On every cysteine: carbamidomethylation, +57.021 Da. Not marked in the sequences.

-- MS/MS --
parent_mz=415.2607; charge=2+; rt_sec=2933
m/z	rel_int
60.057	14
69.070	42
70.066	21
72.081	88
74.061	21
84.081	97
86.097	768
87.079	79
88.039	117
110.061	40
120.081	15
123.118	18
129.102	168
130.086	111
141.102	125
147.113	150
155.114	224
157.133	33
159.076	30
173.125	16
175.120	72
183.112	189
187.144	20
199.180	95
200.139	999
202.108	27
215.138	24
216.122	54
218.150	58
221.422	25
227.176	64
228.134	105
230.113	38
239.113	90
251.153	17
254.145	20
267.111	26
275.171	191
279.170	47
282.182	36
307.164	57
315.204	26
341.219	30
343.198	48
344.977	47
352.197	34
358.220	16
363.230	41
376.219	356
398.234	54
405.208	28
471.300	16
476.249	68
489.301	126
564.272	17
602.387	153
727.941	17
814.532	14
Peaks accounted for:
74.061,imm(T)
84.081,imm(K-NH3)
86.097,imm(L/I)
129.102,y1-H2O
130.086,y1-NH3
147.113,y1
159.076,TG internal
187.144,IT-CO internal
199.180,IL-CO internal
200.139,a2
215.138,IT internal
218.150,y2
227.176,IL internal
228.134,b2
230.113,TGA internal
275.171,y3
341.219,b3
343.198,ITGA internal
376.219,y4
489.301,y5
602.387,y6
Sequences that fit:
#1 NILITGAK | 99%
PTMs: none | Precursor mass error: -0.1 ppm | Cleavages seen: 6 of 7 | Neutral mass: 828.507 Da

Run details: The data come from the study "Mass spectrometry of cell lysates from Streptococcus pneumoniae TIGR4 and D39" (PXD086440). Organisms in this study: Streptococcus pneumoniae TIGR4 and Streptococcus pneumoniae D39. Sample details: strain: TIGR4; genotype: wild type; material: cell lysate; extract: size-exclusion fractions 4-5, >10 kDa, SDS-PAGE band. Protein digestion was performed with trypsin. The data come from Q Exactive HF.